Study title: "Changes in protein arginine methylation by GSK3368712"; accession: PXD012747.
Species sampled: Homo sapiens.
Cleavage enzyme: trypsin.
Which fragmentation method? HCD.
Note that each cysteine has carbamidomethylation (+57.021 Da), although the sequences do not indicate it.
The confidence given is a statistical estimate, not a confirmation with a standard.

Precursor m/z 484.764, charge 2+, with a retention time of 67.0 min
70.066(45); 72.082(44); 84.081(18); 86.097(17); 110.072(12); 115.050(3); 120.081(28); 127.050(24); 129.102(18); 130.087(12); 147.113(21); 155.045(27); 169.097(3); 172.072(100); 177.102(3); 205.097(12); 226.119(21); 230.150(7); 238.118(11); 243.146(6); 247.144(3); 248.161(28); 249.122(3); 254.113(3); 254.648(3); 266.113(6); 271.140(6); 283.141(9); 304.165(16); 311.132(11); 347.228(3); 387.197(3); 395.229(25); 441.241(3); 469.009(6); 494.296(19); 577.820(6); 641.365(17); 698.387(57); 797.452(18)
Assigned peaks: {"y1": 147.11, "y2": 248.16, "y3": 395.23, "y4": 494.30, "y5": 641.37, "y6": 698.39, "y7": 797.45, "b2": 172.07, "b3": 271.14, "y1-H2O": 129.10, "y1-NH3": 130.09, "y2-H2O": 230.15, "b2-NH3": 155.05, "b3-NH3": 254.11, "b4-NH3": 311.13, "a3": 243.15, "int GF-CO": 177.10, "int GF": 205.10, "int FV": 247.14, "int FT": 249.12, "int VGF": 304.17, "immonium V": 72.08, "immonium K-NH3": 84.08, "immonium F": 120.08}
Plausible peptides: {"GNVGFVFTK": "99%"}
Modified residues: none; Chemical formula: C46H69N11O12; Monoisotopic mass: 967.5127 Da; Matched intensity: 74%; Bond coverage: 7 of 8; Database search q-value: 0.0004; Neutral mass: 967.513 Da; Residues the ladder does not order: G1-N2